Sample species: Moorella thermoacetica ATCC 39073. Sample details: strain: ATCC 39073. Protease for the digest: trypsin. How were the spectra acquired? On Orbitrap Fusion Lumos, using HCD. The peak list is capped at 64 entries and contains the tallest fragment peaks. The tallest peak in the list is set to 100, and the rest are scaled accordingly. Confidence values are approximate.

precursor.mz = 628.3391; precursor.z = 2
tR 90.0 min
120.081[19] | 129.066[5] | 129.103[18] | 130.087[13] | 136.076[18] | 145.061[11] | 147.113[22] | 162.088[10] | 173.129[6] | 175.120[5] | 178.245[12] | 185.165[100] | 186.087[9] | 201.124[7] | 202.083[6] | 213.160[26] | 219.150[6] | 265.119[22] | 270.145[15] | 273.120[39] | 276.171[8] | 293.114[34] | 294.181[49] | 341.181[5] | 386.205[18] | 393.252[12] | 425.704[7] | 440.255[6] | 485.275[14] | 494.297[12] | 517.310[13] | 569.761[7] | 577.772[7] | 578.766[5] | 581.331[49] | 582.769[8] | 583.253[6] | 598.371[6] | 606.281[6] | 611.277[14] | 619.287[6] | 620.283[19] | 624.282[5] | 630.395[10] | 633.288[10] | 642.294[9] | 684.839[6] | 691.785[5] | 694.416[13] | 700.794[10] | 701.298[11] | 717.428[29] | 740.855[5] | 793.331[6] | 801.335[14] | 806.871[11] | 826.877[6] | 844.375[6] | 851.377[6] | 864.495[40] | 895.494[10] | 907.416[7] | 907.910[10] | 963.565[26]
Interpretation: YEVFSIASALR 99%
PTMs: none
Formula: C58H90N14O17
Calculated monoisotopic mass: 1254.6608 Da
Intensity explained: 23%
Order not shown by the fragments: Y1-E2, A7-L10
Peak labels: 120.081: imm(F), 136.076: imm(Y), 175.120: y1, 265.119: a2, 293.114: b2, 517.310: y5, 630.395: y6, 717.428: y7, 864.495: y8, 963.565: y9